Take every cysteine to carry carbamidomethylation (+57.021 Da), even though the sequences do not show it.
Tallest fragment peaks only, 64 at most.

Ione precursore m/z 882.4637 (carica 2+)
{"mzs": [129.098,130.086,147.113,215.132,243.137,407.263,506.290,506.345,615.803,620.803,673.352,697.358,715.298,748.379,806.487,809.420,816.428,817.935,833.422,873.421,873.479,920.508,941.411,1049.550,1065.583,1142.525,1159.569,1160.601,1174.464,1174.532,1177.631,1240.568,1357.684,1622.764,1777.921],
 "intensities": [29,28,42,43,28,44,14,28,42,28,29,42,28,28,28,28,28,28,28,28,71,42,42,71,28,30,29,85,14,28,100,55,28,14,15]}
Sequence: ELSEKQENSNVVFLK - very strong
Modifications: none | Chemical formula: C77H126N20O27 | Monoisotopic mass: 1762.9101 Da | Precursor mass error: +1.5 ppm | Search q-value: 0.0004 | Measured neutral mass: 1762.913 Da
Peak identities:
- 147.113: y1
- 407.263: y3
- 806.487: y7
- 920.508: y8
- 1049.550: y9
- 1177.631: y10
- 817.935: y14^2
- 243.137: b2
- 1357.684: b12
- 809.420: b14^2
- 130.086: y1-NH3
- 1160.601: y10-NH3
- 697.358: b6-H2O
- 941.411: b8-NH3
- 1240.568: b11-H2O
- 620.803: b11-H2O^2

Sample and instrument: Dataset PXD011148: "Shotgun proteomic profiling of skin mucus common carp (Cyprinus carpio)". Organism(s): Cyprinus carpio. Mucus solubilized in urea/thiourea/CHAPS lysis buffer, sonicated; 1D SDS-PAGE, silver staining, in-gel trypsin digestion; nano-LC on a 25 cm PepMap C18 column, TripleTOF 5600+ with IDA library runs and SWATH quantification. enzyme=trypsin. MS instrument: TripleTOF 5600.